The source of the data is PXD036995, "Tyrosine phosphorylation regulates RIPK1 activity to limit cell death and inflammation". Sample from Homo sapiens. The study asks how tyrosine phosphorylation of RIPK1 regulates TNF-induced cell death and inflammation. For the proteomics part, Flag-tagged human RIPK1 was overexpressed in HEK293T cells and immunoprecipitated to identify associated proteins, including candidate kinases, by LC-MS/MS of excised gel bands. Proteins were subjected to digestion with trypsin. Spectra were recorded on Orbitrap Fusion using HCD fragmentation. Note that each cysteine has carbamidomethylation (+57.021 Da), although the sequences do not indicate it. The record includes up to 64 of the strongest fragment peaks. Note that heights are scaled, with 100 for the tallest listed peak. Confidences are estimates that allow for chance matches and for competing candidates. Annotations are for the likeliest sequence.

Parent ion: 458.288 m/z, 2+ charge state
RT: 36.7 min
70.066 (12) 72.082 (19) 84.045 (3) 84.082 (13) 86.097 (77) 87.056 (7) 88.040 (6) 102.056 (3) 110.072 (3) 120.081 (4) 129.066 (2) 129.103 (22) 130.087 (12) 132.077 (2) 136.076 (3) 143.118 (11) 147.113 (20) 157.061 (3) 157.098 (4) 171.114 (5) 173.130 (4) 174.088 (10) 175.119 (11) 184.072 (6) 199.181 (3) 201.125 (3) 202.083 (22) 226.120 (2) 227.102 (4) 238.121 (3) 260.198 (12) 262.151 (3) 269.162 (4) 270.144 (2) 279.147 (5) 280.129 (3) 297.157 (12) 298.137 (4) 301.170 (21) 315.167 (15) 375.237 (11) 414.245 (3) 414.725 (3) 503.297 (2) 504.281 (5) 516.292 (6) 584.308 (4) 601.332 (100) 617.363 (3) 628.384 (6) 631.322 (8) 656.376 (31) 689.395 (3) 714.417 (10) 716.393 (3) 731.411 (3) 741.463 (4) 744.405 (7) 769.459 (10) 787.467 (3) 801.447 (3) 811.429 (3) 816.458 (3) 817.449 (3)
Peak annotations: 84.05 (E-H2O immonium), 84.08 (K-NH3 immonium), 86.10 (L/I immonium), 102.06 (E immonium), 129.10 (y1-H2O), 130.09 (y1-NH3), 147.11 (y1), 260.20 (y2), 414.25 (KRE internal), 656.38 (b5), 741.46 (a6), 769.46 (b6)
Sequence: IKREEIK [0.60]
Neutral mass: 914.561 Da